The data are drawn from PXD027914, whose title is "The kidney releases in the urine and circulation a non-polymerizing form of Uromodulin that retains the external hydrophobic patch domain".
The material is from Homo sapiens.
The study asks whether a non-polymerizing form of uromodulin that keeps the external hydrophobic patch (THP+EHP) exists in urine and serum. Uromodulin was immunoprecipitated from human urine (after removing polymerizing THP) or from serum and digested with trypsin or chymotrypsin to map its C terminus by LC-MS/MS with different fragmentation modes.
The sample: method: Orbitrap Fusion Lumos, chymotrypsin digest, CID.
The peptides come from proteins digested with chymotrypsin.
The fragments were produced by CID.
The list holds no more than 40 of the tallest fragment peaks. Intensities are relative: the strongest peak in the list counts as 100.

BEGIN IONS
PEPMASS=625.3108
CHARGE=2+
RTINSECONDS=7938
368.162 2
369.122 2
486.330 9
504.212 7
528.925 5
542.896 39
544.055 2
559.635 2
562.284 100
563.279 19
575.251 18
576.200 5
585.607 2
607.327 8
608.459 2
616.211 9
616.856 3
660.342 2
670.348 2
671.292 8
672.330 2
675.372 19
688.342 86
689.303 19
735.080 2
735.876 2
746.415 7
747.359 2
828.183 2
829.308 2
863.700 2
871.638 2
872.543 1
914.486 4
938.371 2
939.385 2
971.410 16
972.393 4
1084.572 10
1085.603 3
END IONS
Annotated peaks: 562.284 y5, 675.372 y6, 746.415 y7, 504.212 b4, 575.251 b5, 688.342 b6, 1084.572 b10, 670.348 b6-H2O, 671.292 b6-NH3, 660.342 a6, 563.279 y5 iso1
ID: NM[Oxidation]LEALPEGLF (prob. 0.90)
Modifications: oxidation on M2
Source protein: Carboxypeptidase N subunit 2 (CPN2, P22792)
Location: 131-141
Protein's organism: Homo sapiens
Order taken from the database: N1-E4, P7-L10